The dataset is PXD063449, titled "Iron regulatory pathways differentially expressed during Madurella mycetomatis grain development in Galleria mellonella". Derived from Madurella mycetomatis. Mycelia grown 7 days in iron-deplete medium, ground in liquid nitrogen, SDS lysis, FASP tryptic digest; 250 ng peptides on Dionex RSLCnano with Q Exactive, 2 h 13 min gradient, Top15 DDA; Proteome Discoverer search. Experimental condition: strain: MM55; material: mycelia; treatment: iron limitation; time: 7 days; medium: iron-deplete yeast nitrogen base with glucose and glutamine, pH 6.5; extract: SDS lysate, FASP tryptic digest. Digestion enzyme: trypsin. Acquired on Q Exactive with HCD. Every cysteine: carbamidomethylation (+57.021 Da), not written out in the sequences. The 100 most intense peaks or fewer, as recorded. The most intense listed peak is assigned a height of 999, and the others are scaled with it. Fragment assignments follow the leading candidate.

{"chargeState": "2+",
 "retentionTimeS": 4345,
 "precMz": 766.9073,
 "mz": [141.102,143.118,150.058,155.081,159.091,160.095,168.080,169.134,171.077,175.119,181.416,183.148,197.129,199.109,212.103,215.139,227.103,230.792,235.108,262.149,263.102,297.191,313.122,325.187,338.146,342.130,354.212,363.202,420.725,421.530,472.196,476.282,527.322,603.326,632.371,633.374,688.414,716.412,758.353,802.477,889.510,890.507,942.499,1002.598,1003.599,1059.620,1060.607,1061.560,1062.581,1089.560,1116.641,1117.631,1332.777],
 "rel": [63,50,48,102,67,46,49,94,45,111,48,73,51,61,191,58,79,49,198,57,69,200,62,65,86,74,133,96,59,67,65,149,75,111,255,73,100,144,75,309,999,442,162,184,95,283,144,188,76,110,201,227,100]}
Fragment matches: 155.081: int(GP); 175.119: y1; 197.129: int(LT-18); 212.103: int(GPG); 215.139: int(LT); 235.108: a2; 262.149: y2; 263.102: b2; 325.187: int(PGGI); 363.202: y3; 476.282: y4; 632.371: y6; 633.374: y6 13C; 802.477: y8; 889.510: y9; 890.507: y9 13C; 1002.598: y10; 1003.599: y10 13C; 1059.620: y11; 1116.641: y12
Top candidate: DFGPGGISGLGVLTSR
ID confidence: secure
Not ruled out: none in contention
Theoretical neutral mass: 1531.7995 Da; Error: +0.4 ppm; Share of listed intensity explained: 57%; Backbone bonds with an ion: 11 of 15; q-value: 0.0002; Source protein: Fatty acid synthase subunit beta (MMYC01_208574, A0A175W241); Position in protein: 515-530; Measured neutral mass: 1531.800 Da